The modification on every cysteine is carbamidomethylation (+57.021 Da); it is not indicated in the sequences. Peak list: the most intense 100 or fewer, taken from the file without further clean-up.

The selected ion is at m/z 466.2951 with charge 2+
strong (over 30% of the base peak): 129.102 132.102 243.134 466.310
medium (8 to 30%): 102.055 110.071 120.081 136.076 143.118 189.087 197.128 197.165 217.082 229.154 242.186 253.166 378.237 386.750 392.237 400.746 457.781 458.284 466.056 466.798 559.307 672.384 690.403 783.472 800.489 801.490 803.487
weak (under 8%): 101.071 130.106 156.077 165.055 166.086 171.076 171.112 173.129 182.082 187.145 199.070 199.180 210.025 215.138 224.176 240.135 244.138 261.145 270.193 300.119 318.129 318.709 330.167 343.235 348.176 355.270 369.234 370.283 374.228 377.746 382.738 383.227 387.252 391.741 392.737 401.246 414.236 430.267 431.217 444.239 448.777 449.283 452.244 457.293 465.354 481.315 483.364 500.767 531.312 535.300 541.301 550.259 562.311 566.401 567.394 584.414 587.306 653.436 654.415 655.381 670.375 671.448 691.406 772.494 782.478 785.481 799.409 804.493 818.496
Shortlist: {"KIKITSEL": "99%"}
Molecular formula: C42H78N10O13
Error: +0.7 ppm
Share of listed intensity explained: 40%
Backbone bonds with an ion: 7 of 7
Source protein: Septin-6 (SEPTIN6, Q14141)
Neutral mass: 930.576 Da
Peaks accounted for: 132.102 y1; 261.145 y2; 348.176 y3; 562.311 y5; 690.403 y6; 803.487 y7; 242.186 b2; 370.283 b3; 483.364 b4; 584.414 b5; 671.448 b6; 800.489 b7; 400.746 b7²⁺; 243.134 y2-H2O; 330.167 y3-H2O; 431.217 y4-H2O; 672.384 y6-H2O; 785.481 y7-H2O; 224.176 b2-H2O; 566.401 b5-H2O; 653.436 b6-H2O; 654.415 b6-NH3; 782.478 b7-H2O; 391.741 b7-H2O²⁺; 392.237 b7-NH3²⁺; 772.494 a7; 457.293 prec-H2O²⁺; 457.781 prec-NH3²⁺; 300.119 int. TSE-H2O; 318.129 int. TSE; 343.235 int. KIT; 355.270 int. IKI; 430.267 int. KITS; 102.055 immonium E; 244.138 y2-H2O+i; 392.737 b7-NH3²⁺+i; 401.246 b7²⁺+i; 458.284 prec-NH3²⁺+i; 691.406 y6+i; 801.490 b7+i; 804.493 y7+i

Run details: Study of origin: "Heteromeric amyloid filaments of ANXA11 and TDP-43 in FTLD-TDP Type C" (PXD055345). The biological source of the sample is Homo sapiens. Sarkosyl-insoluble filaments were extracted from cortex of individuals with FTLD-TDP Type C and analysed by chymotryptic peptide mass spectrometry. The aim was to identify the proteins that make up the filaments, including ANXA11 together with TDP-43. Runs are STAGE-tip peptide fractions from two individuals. Experimental condition: material: prefrontal cortex, sarkosyl-insoluble filament extract; clinical group: FTLD-TDP type C; extract: sarkosyl-insoluble, chymotrypsin digest; fraction: 3. Proteins were cut into peptides with chymotrypsin. How were the spectra acquired? On Q Exactive Plus, using HCD.